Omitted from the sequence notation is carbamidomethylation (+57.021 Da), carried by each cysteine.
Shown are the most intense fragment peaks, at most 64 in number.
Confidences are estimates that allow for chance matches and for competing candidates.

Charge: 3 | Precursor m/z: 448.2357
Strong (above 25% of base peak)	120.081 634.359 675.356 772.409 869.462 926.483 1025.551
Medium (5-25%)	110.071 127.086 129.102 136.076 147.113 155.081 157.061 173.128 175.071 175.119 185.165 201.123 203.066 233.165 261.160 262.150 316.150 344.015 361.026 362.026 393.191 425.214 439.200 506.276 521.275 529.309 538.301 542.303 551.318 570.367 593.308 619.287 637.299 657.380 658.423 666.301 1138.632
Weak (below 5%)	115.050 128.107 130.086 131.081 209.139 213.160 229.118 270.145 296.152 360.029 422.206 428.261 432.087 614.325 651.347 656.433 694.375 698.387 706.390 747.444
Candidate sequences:
* M[+15.9949]KYPTLSIM[+15.9949]AR - 0.90
Modifications: oxidation on M1 and oxidation on M9
Explained intensity: 10%
Bond coverage: 6 of 10
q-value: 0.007
Precursor neutral mass: 1341.685 Da
Residues whose order the peaks leave open: M1-Y3, P4-T5, M9-A10
Peak identities:
175.119,y1
393.191,y3
506.276,y4
593.308,y5
706.390,y6
439.200,b3
637.299,b5
529.309,y5-CH4SO
619.287,b5-H2O
136.076,Imm-Y

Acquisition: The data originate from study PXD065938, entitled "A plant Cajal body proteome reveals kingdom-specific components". Taxon: Nicotiana benthamiana. Sample details: material: leaf nuclear fractions and isolated Cajal bodies; extract: fluorescence-activated sorted nuclei and particles, crosslink reversed; method: label-free, Orbitrap Exploris 480, top20 HCD; pooled peak list. The digestion used trypsin. These are deconvoluted peaks, so an ion of higher charge, the precursor included, can appear at its 1+ m/z.